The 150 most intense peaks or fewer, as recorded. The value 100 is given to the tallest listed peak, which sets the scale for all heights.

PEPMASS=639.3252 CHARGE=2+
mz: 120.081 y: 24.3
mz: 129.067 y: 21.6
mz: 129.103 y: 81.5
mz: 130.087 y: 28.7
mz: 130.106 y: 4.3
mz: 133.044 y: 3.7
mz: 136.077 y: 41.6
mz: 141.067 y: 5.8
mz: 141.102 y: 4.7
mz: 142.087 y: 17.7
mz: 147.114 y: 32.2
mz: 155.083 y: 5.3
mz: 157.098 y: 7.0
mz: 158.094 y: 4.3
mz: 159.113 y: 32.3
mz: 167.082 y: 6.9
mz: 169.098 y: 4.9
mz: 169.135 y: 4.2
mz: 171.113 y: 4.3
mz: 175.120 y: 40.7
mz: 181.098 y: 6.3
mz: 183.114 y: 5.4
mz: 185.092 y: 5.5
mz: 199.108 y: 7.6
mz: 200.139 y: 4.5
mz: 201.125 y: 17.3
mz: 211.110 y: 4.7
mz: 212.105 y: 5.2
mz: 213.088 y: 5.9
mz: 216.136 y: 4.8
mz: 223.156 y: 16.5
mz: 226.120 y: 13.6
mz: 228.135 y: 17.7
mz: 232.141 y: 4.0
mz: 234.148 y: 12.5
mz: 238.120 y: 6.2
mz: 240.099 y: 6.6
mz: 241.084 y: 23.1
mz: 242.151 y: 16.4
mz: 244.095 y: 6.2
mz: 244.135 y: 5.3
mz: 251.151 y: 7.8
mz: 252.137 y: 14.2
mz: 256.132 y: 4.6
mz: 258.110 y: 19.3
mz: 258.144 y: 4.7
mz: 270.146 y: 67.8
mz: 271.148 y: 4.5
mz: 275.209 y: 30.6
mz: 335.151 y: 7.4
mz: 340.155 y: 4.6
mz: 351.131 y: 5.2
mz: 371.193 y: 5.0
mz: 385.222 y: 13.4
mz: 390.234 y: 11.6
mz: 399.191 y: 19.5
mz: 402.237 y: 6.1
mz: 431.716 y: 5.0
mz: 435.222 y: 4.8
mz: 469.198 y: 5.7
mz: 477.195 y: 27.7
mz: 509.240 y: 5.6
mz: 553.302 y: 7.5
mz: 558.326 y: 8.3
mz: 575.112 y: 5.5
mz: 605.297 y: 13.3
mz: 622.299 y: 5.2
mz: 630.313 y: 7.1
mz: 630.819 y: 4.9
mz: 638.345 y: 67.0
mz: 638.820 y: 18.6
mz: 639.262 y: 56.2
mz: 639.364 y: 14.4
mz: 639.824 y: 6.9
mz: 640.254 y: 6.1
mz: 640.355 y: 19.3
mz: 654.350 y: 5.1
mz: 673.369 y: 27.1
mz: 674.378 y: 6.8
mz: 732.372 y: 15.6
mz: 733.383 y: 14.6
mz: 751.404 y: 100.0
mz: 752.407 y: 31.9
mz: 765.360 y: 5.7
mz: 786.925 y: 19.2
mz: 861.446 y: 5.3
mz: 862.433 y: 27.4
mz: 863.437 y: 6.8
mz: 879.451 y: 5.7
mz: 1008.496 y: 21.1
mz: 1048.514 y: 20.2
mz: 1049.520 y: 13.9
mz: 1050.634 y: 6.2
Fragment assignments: y1 +K 147.11, y2 +K 275.21, y3 +D 390.23, y4 +Y 553.30, y5 +T 654.35, y6 +P 751.40, y7 +Q 879.45, y8 +E 1008.50, b1 +[Formyl]-L 142.09, b2 +Q 270.15, b3 +E 399.19, y1-18 129.10, y1-17 130.09, y7-18 861.45, y7-17 862.43, y7-17^2+ 431.72, b2-18 252.14, b4-18 509.24, a2 242.15, a3 371.19, parent-18^2+ 630.31, internal PT-28 171.11, internal PT-18 181.10, internal PT 199.11, internal QP 226.12, internal QE-18 240.10, internal QE 258.11, internal PTYDK 605.30, imm(Y) 136.08, y1-18 iso1 130.11, b2 iso1 271.15, parent-18^2+ iso1 630.82, y6 iso1 752.41, y7-17 iso1 863.44
Top hit: [Formyl]-LQEQPTYDKK (probable, 90%)
Modified residues: formylation on the N-terminus; Formula: C56H88N14O20; Monoisotopic mass: 1276.6299 Da; Mass error: +4.6 ppm; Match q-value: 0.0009

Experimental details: Sample species: Arabidopsis thaliana. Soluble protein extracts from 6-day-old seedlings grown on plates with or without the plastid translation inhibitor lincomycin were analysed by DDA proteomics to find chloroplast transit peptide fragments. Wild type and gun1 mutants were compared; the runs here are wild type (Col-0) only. Sample details: strain: Col-0; genotype: wild type; material: seedlings (cotyledons); treatment: none (no lincomycin); time: 6 days after sowing; extract: soluble protein fraction. Protease used: trypsin. Acquisition instrument: Q Exactive.